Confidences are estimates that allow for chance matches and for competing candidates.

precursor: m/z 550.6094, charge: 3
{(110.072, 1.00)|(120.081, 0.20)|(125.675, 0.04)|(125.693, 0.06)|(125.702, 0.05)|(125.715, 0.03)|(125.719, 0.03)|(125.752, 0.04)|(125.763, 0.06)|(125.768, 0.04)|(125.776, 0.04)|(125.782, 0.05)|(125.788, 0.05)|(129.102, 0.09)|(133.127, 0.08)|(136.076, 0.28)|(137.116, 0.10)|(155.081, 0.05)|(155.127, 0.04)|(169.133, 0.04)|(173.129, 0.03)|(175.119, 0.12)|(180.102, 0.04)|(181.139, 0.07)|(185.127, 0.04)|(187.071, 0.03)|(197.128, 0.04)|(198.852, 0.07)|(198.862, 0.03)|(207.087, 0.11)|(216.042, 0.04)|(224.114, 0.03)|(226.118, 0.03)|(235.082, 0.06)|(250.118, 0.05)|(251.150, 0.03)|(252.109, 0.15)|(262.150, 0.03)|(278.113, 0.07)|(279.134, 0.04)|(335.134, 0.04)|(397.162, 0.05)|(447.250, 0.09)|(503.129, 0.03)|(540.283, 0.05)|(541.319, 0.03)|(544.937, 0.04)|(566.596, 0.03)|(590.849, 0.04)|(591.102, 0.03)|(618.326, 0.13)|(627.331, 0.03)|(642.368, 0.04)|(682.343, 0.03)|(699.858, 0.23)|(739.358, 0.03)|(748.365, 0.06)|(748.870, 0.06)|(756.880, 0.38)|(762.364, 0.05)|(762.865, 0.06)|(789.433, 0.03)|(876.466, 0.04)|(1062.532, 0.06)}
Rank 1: HNYGVGESFTVQRR [fairly confident, 90%]
Elemental formula: C71H108N24O22 | Precursor error: -0.4 ppm
Matched peaks:
{(110.072, 1.00) <Imm-H>|(120.081, 0.20) <Imm-F>|(125.675, 0.04) <?>|(125.693, 0.06) <?>|(125.702, 0.05) <?>|(125.715, 0.03) <?>|(125.719, 0.03) <?>|(125.752, 0.04) <?>|(125.763, 0.06) <?>|(125.768, 0.04) <?>|(125.776, 0.04) <?>|(125.782, 0.05) <?>|(125.788, 0.05) <?>|(129.102, 0.09) <?>|(133.127, 0.08) <?>|(136.076, 0.28) <Imm-Y>|(137.116, 0.10) <?>|(155.081, 0.05) <?>|(155.127, 0.04) <?>|(169.133, 0.04) <?>|(173.129, 0.03) <?>|(175.119, 0.12) <y1>|(180.102, 0.04) <?>|(181.139, 0.07) <?>|(185.127, 0.04) <?>|(187.071, 0.03) <int. GE>|(197.128, 0.04) <?>|(198.852, 0.07) <?>|(198.862, 0.03) <?>|(207.087, 0.11) <?>|(216.042, 0.04) <?>|(224.114, 0.03) <a2>|(226.118, 0.03) <?>|(235.082, 0.06) <b2-NH3>|(250.118, 0.05) <int. NY-CO>|(251.150, 0.03) <?>|(252.109, 0.15) <b2>|(262.150, 0.03) <?>|(278.113, 0.07) <int. NY>|(279.134, 0.04) <?>|(335.134, 0.04) <int. NYG>|(397.162, 0.05) <b3-H2O>|(447.250, 0.09) <y7++>|(503.129, 0.03) <?>|(540.283, 0.05) <y9++>|(541.319, 0.03) <y4-NH3>|(544.937, 0.04) <precursor-NH3+++>|(566.596, 0.03) <?>|(590.849, 0.04) <?>|(591.102, 0.03) <?>|(618.326, 0.13) <y11++>|(627.331, 0.03) <?>|(642.368, 0.04) <y5-NH3>|(682.343, 0.03) <?>|(699.858, 0.23) <y12++>|(739.358, 0.03) <?>|(748.365, 0.06) <y13-NH3++>|(748.870, 0.06) <y13-NH3++ isotope>|(756.880, 0.38) <y13++>|(762.364, 0.05) <?>|(762.865, 0.06) <?>|(789.433, 0.03) <y6-NH3>|(876.466, 0.04) <y7-NH3>|(1062.532, 0.06) <y9-NH3>}

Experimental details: The specimen is from Homo sapiens. Experimental condition: material: Burkitt lymphoma cells; extract: phosphotyrosine enrichment; method: Q Exactive LC-MS/MS. Cleavage enzyme: trypsin. Tandem mass spectra were obtained by HCD.